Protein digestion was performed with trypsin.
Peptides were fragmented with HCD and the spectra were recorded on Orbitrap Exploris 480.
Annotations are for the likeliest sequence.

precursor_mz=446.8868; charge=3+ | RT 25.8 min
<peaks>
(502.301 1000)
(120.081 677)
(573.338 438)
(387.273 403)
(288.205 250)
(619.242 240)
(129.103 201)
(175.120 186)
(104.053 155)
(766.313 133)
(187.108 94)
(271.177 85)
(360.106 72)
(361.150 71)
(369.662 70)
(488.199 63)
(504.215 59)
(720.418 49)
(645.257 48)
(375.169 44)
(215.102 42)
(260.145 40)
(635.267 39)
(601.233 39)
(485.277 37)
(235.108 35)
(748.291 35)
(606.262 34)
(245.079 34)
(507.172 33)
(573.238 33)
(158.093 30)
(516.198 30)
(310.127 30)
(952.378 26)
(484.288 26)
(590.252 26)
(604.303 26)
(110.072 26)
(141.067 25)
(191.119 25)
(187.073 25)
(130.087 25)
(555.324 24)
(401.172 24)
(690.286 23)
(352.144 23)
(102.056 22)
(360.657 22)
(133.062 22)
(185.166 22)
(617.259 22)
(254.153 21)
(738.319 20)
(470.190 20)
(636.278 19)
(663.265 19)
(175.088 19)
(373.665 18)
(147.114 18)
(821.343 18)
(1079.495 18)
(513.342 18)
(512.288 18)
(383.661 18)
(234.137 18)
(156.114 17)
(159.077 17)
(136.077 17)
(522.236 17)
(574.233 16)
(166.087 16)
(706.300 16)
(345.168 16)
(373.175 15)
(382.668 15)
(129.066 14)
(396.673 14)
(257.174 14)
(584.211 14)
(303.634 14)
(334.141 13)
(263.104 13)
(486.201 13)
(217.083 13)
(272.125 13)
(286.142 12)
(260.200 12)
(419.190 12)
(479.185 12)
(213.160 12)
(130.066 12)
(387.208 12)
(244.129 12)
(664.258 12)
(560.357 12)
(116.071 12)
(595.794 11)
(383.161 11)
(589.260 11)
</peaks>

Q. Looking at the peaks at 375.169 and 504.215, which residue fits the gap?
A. The peaks are 129.046 apart, matching glutamate (E) with residue mass 129.043.

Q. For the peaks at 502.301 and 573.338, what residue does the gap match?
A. The spacing comes out at 71.037. That corresponds to alanine (A), residue mass 71.037.

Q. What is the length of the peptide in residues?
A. The peptide is 11 residues long.

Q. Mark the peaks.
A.
175.12 y1 +R
288.21 y2 +I
387.27 y3 +V
502.30 y4 +D
573.34 y5 +A
1079.50 y9
604.30 y10^2 +K
260.15 b2 +MK
375.17 b3 +D
504.22 b4 +E
619.24 b5 +D
310.13 b5^2
766.31 b6 +F
383.66 b6^2
952.38 b8 +AD
158.09 y1-NH3
271.18 y2-NH3
484.29 y4-H2O
485.28 y4-NH3
555.32 y5-H2O
595.79 y10-NH3^2
486.20 b4-H2O
601.23 b5-H2O
738.32 a6
159.08 internal AD-CO
185.17 internal VI-CO
187.07 internal AD
187.11 internal DV-CO
213.16 internal VI
215.10 internal DV
217.08 internal DE-CO
235.11 internal DF-CO
244.13 internal KD
245.08 internal DE
263.10 internal DF
286.14 internal ADV
334.14 internal DFA
360.11 internal DED
373.18 internal KDE
488.20 internal KDED
507.17 internal DEDF
102.06 Imm-E
104.05 Imm-M
120.08 Imm-F

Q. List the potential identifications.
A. MKDEDFADVIR
Probability correct: 99%
Alternative assignments: none found

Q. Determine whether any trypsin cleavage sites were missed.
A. 1 skipped, after K2.

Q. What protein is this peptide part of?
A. 3-oxoacyl-[acyl-carrier-protein] reductase (fabG, A0A4P6HGW4, Solidesulfovibrio carbinolicus), residues 97 to 107.